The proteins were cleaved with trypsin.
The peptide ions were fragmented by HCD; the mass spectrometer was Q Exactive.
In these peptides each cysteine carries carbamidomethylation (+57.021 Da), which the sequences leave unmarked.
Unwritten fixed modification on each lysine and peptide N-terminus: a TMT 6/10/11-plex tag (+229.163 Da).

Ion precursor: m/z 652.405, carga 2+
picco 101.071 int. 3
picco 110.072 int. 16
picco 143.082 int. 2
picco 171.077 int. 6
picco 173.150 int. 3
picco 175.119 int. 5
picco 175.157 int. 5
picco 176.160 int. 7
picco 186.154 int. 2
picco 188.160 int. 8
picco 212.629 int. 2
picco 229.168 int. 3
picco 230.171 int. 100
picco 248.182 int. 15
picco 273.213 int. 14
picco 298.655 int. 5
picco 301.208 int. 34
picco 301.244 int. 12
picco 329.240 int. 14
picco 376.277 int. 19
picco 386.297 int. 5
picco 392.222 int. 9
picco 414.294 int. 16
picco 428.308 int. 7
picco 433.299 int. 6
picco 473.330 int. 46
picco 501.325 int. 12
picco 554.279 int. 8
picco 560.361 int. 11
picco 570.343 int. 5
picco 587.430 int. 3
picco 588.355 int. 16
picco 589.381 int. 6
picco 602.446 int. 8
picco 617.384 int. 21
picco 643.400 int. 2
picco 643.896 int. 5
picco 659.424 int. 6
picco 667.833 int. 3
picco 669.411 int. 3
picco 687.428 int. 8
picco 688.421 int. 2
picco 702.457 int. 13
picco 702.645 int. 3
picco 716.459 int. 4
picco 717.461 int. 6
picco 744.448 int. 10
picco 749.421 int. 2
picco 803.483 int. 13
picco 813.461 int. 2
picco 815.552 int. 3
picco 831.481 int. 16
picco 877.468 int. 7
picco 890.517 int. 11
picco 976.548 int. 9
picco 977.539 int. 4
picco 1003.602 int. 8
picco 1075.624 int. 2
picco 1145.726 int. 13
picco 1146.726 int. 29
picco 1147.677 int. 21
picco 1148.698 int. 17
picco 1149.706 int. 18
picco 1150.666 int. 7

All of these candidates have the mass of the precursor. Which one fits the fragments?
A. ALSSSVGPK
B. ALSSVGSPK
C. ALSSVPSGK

Answer: B (ALSSVGSPK).

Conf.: 99%
Peak identities:
  230.17 whole tag
  273.21 a1
  301.21 b1
  376.28 y1
  386.30 a2
  414.29 b2
  473.33 y2
  501.33 b3
  560.36 y3
  570.34 b4-H2O
  588.36 b4
  617.38 y4
  643.40 precursor-H2O²⁺
  643.90 precursor-NH3²⁺
  669.41 b5-H2O
  687.43 b5
  716.46 y5
  744.45 b6
  803.48 y6
  831.48 b7
  890.52 y7
  1003.60 y8